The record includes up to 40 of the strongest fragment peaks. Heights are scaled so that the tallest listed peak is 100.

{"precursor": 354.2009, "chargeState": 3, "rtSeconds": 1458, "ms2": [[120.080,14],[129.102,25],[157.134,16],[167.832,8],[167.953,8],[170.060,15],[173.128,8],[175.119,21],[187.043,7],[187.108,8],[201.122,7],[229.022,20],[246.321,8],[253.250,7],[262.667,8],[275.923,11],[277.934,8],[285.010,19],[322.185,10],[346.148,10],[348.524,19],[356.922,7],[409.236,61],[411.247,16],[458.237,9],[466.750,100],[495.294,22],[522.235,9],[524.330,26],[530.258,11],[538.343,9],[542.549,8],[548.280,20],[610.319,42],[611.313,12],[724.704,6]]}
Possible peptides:
#1 KDIRPEFR [0.99]
Molecular formula: C47H77N15O13 | Monoisotopic mass: 1059.5825 Da | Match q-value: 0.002
Assignments:
466.750 y7^2+
409.236 y6^2+
175.119 y1
548.280 y4
348.524 parent-17^3+
120.080 immonium F
322.185 y2
458.237 y7-17^2+

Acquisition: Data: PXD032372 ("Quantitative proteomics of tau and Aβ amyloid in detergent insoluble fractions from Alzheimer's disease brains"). The sample comes from Homo sapiens. Sample details: material: frontal cortex; clinical group: Alzheimer's disease. Protein digestion was performed with trypsin. The spectra come from Orbitrap Eclipse, and fragmentation was by HCD.